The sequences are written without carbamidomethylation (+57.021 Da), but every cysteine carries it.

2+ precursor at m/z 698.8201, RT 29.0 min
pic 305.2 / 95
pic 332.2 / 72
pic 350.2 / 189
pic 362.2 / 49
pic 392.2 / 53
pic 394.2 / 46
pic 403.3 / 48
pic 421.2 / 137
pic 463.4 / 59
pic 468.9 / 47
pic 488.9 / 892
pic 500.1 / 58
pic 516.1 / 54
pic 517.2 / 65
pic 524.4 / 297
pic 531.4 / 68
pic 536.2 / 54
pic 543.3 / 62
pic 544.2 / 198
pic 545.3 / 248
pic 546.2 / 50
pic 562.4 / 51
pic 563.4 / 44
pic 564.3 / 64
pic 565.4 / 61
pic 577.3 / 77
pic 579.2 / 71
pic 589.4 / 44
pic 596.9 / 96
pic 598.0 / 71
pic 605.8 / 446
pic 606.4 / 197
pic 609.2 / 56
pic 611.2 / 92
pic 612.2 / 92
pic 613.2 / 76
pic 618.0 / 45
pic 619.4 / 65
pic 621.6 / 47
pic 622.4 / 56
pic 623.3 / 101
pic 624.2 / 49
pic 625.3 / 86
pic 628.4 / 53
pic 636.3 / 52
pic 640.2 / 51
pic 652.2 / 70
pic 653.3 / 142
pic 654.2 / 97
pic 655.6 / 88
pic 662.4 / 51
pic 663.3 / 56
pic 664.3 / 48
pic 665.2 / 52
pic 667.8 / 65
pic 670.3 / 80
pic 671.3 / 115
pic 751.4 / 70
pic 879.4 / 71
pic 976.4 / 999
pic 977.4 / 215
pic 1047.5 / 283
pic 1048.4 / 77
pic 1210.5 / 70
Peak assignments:
y4 463.4
y5 +C 623.3
y6 +Q 751.4
y7 +Q 879.4
y8 +P 976.4
y8++ 488.9
y9 +A 1047.5
y9++ 524.4
y10 +Y 1210.5
y10++ 605.8
y11++ +V 655.6
b3 +SVY 350.2
b4 +A 421.2
b4-H2O 403.3
b6-H2O 628.4
y5 M+1 624.2
y8 M+1 977.4
Sequence: SVYAPQQCMNAK
Certainty: confident
Alternative assignments: -
Molecular formula: C58H93N17O19S2
Intensity explained: 53%
Bonds covered: 8 of 11

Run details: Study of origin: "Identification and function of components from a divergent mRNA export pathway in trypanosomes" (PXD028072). Organism(s): Trypanosoma cruzi Dm28c. Conditions of this sample: strain: Dm28c; genotype: wild type. Enzyme: trypsin. The instrument used was LTQ Orbitrap XL ETD. The fragment scans are low resolution (about ±0.5 m/z).